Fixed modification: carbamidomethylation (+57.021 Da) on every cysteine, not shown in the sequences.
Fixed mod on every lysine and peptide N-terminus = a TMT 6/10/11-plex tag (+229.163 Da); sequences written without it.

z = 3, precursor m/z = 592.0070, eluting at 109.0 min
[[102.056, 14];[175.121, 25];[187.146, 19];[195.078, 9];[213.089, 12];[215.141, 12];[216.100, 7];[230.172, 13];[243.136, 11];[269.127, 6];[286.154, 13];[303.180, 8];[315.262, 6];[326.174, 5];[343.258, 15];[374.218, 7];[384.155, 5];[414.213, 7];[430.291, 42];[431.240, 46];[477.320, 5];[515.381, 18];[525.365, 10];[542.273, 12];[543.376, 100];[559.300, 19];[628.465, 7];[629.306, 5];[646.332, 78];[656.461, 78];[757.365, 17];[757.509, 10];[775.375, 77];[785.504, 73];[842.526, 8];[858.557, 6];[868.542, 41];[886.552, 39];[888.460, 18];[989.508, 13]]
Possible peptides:
* LSLLETLESQGAQR [firm]
Elemental formula: C73[13C]4H133N20[15N]O26 | Error: +8.8 ppm | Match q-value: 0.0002 | Protein's organism: Desulfitobacterium hafniense | Measured neutral mass: 1772.999 Da | Stretches of unproven order: none
Peak identities: 102.056 [Imm-E], 175.121 [y1], 187.146 [int. TL-28], 215.141 [int. TL], 216.100 [int. SQ], 230.172 [whole tag], 243.136 [int. LE], 286.154 [y2-17], 303.180 [y2], 315.262 [a1], 343.258 [b1], 374.218 [y3], 414.213 [y4-17], 430.291 [b2], 431.240 [y4], 515.381 [a3], 525.365 [b3-18], 542.273 [y5-17], 543.376 [b3], 559.300 [y5], 628.465 [a4], 629.306 [y6-17], 646.332 [y6], 656.461 [b4], 757.365 [y7-18], 757.509 [a5], 775.375 [y7], 785.504 [b5], 858.557 [a6], 868.542 [b6-18], 886.552 [b6], 888.460 [y8], 989.508 [y9]

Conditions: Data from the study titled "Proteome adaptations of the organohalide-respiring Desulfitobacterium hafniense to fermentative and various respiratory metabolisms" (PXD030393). Derived from Desulfitobacterium hafniense DCB-2. Experimental condition: strain: DCB-2; material: cells; extract: OFF-Gel peptide fraction; fraction: 02. The proteins underwent trypsin digestion. Setup: Orbitrap Fusion Lumos, HCD.